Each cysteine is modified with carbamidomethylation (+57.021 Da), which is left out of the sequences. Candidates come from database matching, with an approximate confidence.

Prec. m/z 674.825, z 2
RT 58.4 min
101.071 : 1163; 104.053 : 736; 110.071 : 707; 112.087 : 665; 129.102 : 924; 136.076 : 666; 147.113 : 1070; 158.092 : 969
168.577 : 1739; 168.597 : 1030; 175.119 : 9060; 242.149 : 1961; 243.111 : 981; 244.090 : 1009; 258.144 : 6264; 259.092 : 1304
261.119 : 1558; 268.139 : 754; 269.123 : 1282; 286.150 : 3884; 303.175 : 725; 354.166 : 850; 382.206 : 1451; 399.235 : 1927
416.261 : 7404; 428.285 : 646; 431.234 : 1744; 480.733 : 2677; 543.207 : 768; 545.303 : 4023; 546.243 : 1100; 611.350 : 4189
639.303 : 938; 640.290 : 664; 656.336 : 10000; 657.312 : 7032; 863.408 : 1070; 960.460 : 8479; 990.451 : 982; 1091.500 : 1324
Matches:
#1 SGIMPSNEDVATK, strong
Theoretical neutral mass: 1347.6340 Da | Cleavages seen: 4 of 12 | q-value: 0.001 | Neutral mass: 1347.635 Da | Order taken from the database: S1-I3, S6-T12
Labelled peaks:
immonium M	104.053
y1-H2O	129.102
y1	147.113
b3	258.144
y9++	480.733
int PSNED	543.207
y8	863.408
y9	960.460
y10	1091.500

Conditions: Protein cleavage by trypsin. Ions fragmented via HCD.